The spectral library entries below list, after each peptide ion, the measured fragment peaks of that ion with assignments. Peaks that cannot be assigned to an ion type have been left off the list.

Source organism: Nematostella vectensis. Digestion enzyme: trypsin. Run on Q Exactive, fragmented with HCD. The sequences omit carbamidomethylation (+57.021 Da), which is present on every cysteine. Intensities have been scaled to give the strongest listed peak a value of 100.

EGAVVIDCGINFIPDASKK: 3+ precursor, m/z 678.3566
(147.113,10) = y1
(169.062,10) = b2-H2O
(187.072,17) = b2
(228.136,15) = int(GAV)
(240.098,10) = b3-H2O
(258.109,29) = b3
(328.188,24) = int(VID)
(329.183,13) = a4
(333.088,12) = int(DCG)
(339.168,52) = b4-H2O
(357.179,19) = b4
(433.281,12) = y4
(438.236,20) = b5-H2O
(446.172,13) = int(IDCG)
(499.252,17) = int(PDASK)
(645.359,100) = y6
(675.348,8) = y12^2
(675.853,8) = y12^2 isotope
(732.863,15) = y13^2
(758.447,18) = y7
(789.407,15) = y14^2
(789.907,16) = y14^2 isotope
(838.940,16) = y15^2
(905.513,13) = y8
(915.485,8) = y17-NH3^2
(1019.553,33) = y9
P(correct): 99%

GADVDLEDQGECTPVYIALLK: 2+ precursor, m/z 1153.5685
(199.181,10) = int(LL-CO)
(201.124,22) = int(DL-CO)
(227.176,13) = int(LL)
(229.119,21) = int(DL)
(243.135,12) = int(LE)
(244.094,53) = b3
(260.198,27) = y2
(315.168,23) = a4
(330.132,23) = int(DVD)
(343.162,20) = b4
(358.163,12) = int(DLE)
(373.282,26) = y3
(427.294,11) = y4-NH3
(440.174,19) = b5-H2O
(444.320,75) = y4
(457.235,6) = int(VDLE)
(458.189,41) = b5
(473.191,6) = int(DLED)
(543.278,17) = a6
(553.264,12) = b6-H2O
(557.405,33) = y5
(571.274,38) = b6
(700.316,31) = b7
(720.468,32) = y6
(815.349,14) = b8
(916.590,60) = y8
(1017.640,28) = y9
(1129.479,10) = b11
(1177.670,47) = y10
(1306.715,27) = y11
(1363.735,100) = y12
(1474.754,20) = y13-NH3
(1606.822,66) = y14
(1735.868,47) = y15
(1963.977,12) = y17
P(correct): 99%

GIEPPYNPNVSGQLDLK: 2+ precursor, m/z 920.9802
(129.103,7) = y1-H2O
(130.087,2) = y1-NH3
(136.076,19) = Y immonium
(143.118,15) = a2
(147.113,8) = y1
(171.113,12) = b2
(214.119,3) = int(NV)
(243.135,3) = int(IE)
(260.198,14) = y2
(358.177,2) = int(PPY)
(375.169,8) = int(PYN)
(760.424,5) = y7
(771.405,100) = y14^2
(1070.588,29) = y10
(1184.636,6) = y11
(1444.758,7) = y13
(1541.806,8) = y14
P(correct): 99%

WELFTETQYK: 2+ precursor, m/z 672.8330
(101.071,10) = Q immonium
(120.082,48) = F immonium
(129.103,39) = y1-H2O
(136.076,76) = Y immonium
(147.114,20) = y1
(159.092,100) = W immonium
(288.136,30) = a2
(310.179,18) = y2
(316.130,89) = b2
(429.209,21) = b3
(539.286,22) = y4
(668.326,15) = y5
(769.373,41) = y6
(916.446,46) = y7
(1029.528,66) = y8
(1158.555,14) = y9
P(correct): 99%